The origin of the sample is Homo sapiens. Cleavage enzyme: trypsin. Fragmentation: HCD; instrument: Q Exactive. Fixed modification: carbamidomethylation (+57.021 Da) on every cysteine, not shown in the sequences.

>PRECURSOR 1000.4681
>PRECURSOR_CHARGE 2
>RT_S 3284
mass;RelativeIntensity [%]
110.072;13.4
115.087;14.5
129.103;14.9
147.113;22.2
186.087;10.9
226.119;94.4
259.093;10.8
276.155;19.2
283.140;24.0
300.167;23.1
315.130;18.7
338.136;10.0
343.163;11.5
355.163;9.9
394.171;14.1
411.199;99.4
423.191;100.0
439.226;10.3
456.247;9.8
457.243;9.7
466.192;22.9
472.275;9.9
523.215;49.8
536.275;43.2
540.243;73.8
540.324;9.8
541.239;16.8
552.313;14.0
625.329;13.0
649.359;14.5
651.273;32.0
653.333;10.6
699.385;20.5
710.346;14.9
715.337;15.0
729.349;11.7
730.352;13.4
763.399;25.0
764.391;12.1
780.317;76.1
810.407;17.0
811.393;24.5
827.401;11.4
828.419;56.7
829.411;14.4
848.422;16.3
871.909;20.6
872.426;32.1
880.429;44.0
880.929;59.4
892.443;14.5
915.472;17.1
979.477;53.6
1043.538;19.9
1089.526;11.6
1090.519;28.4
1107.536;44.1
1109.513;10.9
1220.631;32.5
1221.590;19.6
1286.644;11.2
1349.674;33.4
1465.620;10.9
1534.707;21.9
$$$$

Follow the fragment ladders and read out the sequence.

The neutral mass calculated from the precursor m/z 1000.4681 and charge 2+ is 1998.922 Da.

y series, read from the C-terminus, starting from water plus a proton (19.018):
y1 147.113: +128.095 = K
y2 276.155: +129.042 = E
y3 423.191: +147.036 = M(+15.99)
y4 536.275: +113.084 = L/I
y5 649.359: +113.084 = L/I
y6 763.399: +114.040 = N
y7 892.443: +129.044 = E
y8 979.477: +87.034 = S
y9 1107.536: +128.059 = Q
y11 1349.674: +242.138 = a gap that may be E + L/I, or K + N (this step gives no order)
End of the y ladder to MH+: 650.25 = unidentified residues

Start at 1.007 (a proton) and follow the b series from the N-terminus:
b? 338.136: +337.129 = unidentified residues
b? 466.192: +128.056 = Q
b? 523.215: +57.023 = G
b? 651.273: +128.058 = Q
b? 780.317: +129.044 = E

b 780.317 plus y 1107.536 differs from the neutral mass plus two protons by 113.08 = L/I

So far the sequence reads <337.129>QGQELQSENLLM(ox)EK, with masses in place of the unread parts. L stands for leucine or isoleucine, which have the same mass.

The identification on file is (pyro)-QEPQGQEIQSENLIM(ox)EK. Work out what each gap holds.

(pyro)-QEP accounts for the 337.129 gap (calc. 337.127).
Its calculated mass is 1998.920 Da, and the precursor gives 1998.922.

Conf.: 99%
Interpreted peaks:
147.113	y_1
276.155	y_2
423.191	y_3
536.275	y_4
649.359	y_5
763.399	y_6
892.443	y_7
979.477	y_8
1107.536	y_9
1349.674	y_11
880.429	y_15++
338.136	b_3
466.192	b_4
523.215	b_5
651.273	b_6
780.317	b_7
129.103	y_1-H2O
472.275	y_4-CH4SO
1043.538	y_9-CH4SO
1089.526	y_9-H2O
730.352	y_12-H2O++
871.909	y_15-NH3++
186.087	int. QG
226.119	int. PQ
283.140	int. PQG
315.130	int. GQE
355.163	int. EPQ
411.199	int. PQGQ
540.243	int. PQGQE
880.929	y_15++ iso1